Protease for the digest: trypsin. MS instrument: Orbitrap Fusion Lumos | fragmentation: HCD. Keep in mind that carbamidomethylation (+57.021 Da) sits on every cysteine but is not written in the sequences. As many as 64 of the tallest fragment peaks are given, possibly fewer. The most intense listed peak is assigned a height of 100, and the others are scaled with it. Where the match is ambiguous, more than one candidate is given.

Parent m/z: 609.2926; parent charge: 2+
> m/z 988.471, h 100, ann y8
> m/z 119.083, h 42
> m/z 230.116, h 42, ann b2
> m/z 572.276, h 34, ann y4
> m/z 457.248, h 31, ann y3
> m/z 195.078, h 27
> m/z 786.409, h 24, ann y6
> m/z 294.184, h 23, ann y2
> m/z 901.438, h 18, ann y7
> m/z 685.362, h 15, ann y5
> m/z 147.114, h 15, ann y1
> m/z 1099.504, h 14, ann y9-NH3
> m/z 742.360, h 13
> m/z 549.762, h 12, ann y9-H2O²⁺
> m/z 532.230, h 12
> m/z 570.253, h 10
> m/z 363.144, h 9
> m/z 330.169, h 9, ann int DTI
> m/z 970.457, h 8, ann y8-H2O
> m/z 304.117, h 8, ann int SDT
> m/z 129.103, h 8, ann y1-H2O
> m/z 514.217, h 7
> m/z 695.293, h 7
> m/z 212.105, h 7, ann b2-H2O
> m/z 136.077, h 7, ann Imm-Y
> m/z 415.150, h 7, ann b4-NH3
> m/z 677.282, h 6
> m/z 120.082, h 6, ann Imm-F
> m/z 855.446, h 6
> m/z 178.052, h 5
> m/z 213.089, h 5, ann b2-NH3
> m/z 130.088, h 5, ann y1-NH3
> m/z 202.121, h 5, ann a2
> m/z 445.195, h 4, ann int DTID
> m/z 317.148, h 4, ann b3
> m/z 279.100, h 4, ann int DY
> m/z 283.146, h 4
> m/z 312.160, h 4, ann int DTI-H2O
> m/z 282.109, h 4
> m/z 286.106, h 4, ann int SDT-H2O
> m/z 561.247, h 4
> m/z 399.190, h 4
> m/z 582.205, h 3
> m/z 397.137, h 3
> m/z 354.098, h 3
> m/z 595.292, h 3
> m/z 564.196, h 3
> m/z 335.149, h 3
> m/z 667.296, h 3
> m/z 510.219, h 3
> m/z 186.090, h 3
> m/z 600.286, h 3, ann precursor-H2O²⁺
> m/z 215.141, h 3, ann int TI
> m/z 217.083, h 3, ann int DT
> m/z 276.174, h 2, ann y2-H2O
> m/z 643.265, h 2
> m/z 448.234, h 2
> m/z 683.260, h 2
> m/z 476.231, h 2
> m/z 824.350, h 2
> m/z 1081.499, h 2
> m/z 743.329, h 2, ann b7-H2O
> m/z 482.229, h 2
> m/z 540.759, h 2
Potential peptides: {"TQSDTIDYFK": 0.99}
Theoretical neutral mass: 1216.5612 Da; Share of listed intensity explained: 68%; Backbone bonds with an ion: 8 of 9; Measured neutral mass: 1216.571 Da